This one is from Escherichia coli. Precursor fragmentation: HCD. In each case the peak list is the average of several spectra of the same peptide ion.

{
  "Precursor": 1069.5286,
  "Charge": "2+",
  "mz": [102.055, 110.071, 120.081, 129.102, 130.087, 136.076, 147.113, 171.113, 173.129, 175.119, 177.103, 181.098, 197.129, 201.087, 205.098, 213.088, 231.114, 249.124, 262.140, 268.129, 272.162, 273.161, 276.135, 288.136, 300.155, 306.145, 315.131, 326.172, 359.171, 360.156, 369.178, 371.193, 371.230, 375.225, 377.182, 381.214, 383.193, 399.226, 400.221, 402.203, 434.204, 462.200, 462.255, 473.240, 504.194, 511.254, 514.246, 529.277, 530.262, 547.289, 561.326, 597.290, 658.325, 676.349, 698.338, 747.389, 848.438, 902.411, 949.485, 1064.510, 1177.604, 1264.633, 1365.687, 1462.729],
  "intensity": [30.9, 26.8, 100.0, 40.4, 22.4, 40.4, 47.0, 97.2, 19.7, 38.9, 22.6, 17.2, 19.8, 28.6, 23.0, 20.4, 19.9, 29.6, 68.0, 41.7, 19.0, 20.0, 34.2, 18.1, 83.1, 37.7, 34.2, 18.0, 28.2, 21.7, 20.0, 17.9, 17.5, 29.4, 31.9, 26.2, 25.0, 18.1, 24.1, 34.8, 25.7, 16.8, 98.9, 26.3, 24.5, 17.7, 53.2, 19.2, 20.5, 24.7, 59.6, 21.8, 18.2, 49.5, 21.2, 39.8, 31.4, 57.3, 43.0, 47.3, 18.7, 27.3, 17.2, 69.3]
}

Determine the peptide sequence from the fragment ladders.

For the precursor at m/z 1069.5286 in charge state 2+, the neutral mass is 2137.043 Da.

Start at 19.018 (water plus a proton) and follow the y series from the C-terminus:
y1 147.113: +128.095 = K
y2 262.140: +115.027 = D
y3 375.225: +113.085 = L/I
y4 462.255: +87.030 = S
y5 561.326: +99.071 = V
y? 747.389: +186.063 = a gap, perhaps W, or A + D, or E + G
y? 848.438: +101.049 = T
y? 949.485: +101.047 = T
y? 1064.510: +115.025 = D
y? 1177.604: +113.094 = L/I
y? 1264.633: +87.029 = S
y? 1365.687: +101.054 = T
From the final y ion to the full peptide (MH+): 772.36 = a stretch of undetermined residues

b ladder as read from the N-terminus, with a proton (1.007) as the base:
b2 171.113: +170.106 = a gap, perhaps A + V, or G + L/I
b3 300.155: +129.042 = E
b4 371.193: +71.038 = A

Joining the ladders at b 371.193 and y 1365.687: 402.18 = a stretch of undetermined residues

Together the steps give [170.106 Da]EA[402.18 Da]TSLDTT[186.063 Da]VSLDK, with each open stretch written as its mass. L = Leu or Ile.

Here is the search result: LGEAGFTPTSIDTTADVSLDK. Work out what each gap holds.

Gap 170.106 -> LG (170.106)
Gap 402.18 -> GFTP (402.190)
Gap 186.063 -> AD (186.064)
Its calculated mass is 2137.043 Da, and the precursor gives 2137.043.

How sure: 98%
Assigned peaks: y1 147.113; y2 262.140; y3 375.225; y4 462.255; y5 561.326; y7 747.389; y8 848.438; y9 949.485; y10 1064.510; y11 1177.604; y12 1264.633; y13 1365.687; b2 171.113; b3 300.155; b4 371.193; y1-H2O 129.102; y1-NH3 130.087; b7-H2O 658.325; a3 272.162; internal-GF-CO 177.103; internal-EA 201.087; internal-GF 205.098; internal-FT-H2O 231.114; internal-FT 249.124; internal-AGF 276.135; internal-GFT-H2O 288.136; internal-GFT 306.145; internal-GEAG 315.131; internal-AGFT 377.182; internal-PTSI 399.226; internal-PTSID 514.246; E immonium 102.055; F immonium 120.081